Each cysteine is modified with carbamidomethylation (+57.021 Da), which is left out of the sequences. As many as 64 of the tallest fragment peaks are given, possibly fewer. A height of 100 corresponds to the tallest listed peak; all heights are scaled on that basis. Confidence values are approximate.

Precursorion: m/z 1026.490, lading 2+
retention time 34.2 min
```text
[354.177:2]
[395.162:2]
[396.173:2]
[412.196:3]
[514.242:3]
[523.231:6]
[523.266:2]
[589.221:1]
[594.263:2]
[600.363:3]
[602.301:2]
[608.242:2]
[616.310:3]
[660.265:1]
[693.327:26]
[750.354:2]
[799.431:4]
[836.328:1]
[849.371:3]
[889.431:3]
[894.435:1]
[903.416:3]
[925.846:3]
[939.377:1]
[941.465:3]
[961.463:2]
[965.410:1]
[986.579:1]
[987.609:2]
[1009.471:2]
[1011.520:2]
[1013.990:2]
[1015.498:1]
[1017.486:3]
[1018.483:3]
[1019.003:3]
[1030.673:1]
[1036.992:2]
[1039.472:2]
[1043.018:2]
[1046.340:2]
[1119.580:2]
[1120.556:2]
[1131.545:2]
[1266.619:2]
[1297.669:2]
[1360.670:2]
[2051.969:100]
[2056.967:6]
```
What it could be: {"(ac)-GAHSQAVSAADTDQFYLTK": "probable"}
Mods: acetylation on the N-terminus
Molecular formula: C89H134N24O32
Calculated mass: 2050.9596 Da
Intensity explained: 63%
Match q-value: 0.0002
Source protein: Cytochrome bo(3) ubiquinol oxidase subunit 3 (qoxC, A0A0H3C8B9)
Position in protein: 2-20
Explained peaks:
```text
[354.177:2] [?]
[395.162:2] [b4]
[396.173:2] [?]
[412.196:3] [?]
[514.242:3] [?]
[523.231:6] [b5]
[523.266:2] [?]
[589.221:1] [?]
[594.263:2] [b6]
[600.363:3] [?]
[602.301:2] [?]
[608.242:2] [?]
[616.310:3] [?]
[660.265:1] [?]
[693.327:26] [b7]
[750.354:2] [?]
[799.431:4] [y6]
[836.328:1] [?]
[849.371:3] [?]
[889.431:3] [?]
[894.435:1] [?]
[903.416:3] [?]
[925.846:3] [?]
[939.377:1] [?]
[941.465:3] [y17²⁺]
[961.463:2] [?]
[965.410:1] [?]
[986.579:1] [?]
[987.609:2] [?]
[1009.471:2] [?]
[1011.520:2] [?]
[1013.990:2] [?]
[1015.498:1] [y8]
[1017.486:3] [parent-H2O²⁺]
[1018.483:3] [?]
[1019.003:3] [?]
[1030.673:1] [?]
[1036.992:2] [?]
[1039.472:2] [?]
[1043.018:2] [?]
[1046.340:2] [?]
[1119.580:2] [?]
[1120.556:2] [?]
[1131.545:2] [?]
[1266.619:2] [?]
[1297.669:2] [?]
[1360.670:2] [?]
[2051.969:100] [parent]
[2056.967:6] [?]
```

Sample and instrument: The biological source of the sample is Caulobacter vibrioides NA1000. The sample: strain: NA1000; material: whole cells. Digested with trypsin. The peptides were measured on timsTOF Pro.